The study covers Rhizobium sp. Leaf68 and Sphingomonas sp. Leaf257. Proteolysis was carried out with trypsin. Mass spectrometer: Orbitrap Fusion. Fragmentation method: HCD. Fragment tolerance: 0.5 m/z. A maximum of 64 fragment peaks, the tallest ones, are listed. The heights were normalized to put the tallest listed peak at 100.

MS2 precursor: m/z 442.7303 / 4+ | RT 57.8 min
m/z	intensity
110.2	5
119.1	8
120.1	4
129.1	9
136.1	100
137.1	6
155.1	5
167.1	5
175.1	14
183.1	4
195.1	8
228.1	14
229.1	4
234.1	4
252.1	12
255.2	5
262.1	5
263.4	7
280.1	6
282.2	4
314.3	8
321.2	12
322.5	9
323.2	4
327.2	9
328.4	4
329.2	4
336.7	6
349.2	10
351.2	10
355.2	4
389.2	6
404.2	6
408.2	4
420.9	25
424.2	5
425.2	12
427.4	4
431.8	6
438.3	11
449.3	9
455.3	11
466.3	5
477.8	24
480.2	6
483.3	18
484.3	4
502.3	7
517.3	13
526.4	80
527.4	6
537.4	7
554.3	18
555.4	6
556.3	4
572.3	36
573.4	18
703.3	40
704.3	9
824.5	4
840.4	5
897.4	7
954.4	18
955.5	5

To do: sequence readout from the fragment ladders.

The neutral mass is 1766.892 Da for the 4+ precursor at m/z 442.7303.

Beginning at water plus a proton (19.018), read the y ions from the C-terminus:
y1 175.1: +156.1 = R
y2 262.1: +87.0 = S
y3 425.2: +163.1 = Y
y4 572.3: +147.1 = F
y5 703.3: +131.0 = M
y6 840.4: +137.1 = H
y7 897.4: +57.0 = G
y8 954.4: +57.0 = G
Spacing between the final y ion and MH+: 813.5 = a stretch that the mass alone does not identify

b series from the N-terminal end, starting value H+ (1.007):
b2 228.1: +227.1 = a gap that fits A + R, or K/Q + V, or L/I + N (order open)
b4 455.3: +227.2 = a gap that fits A + R, or K/Q + V, or L/I + N (order open)
b5 554.3: +99.0 = V

From b 554.3, y 954.4 and the neutral mass: 260.2 = a gap that fits E + M, or F + L/I, or L/I + M(+15.99), or P + Y (order open)

Partial sequence: [227.1][227.2]V[260.2]GGHMFYSR.

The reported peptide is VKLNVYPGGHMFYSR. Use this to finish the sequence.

227.1 = VK (calculated 227.163)
227.2 = LN (calculated 227.127)
260.2 = YP (calculated 260.116)
Total: 1766.893 Da calculated, 1766.892 Da from the precursor.

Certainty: confident
Assignments:
175.1: y(1)
262.1: y(2)
425.2: y(3)
572.3: y(4)
703.3: y(5)
840.4: y(6)
420.9: y(6)^2
897.4: y(7)
449.3: y(7)^2
954.4: y(8)
477.8: y(8)^2
526.4: y(9)^2
351.2: y(9)^3
228.1: b(2)
455.3: b(4)
554.3: b(5)
517.3: y(9)-18^2
323.2: b(3)-18
537.4: b(5)-17
110.2: immonium H
136.1: immonium Y
555.4: b(5) iso1
704.3: y(5) iso1
955.5: y(8) iso1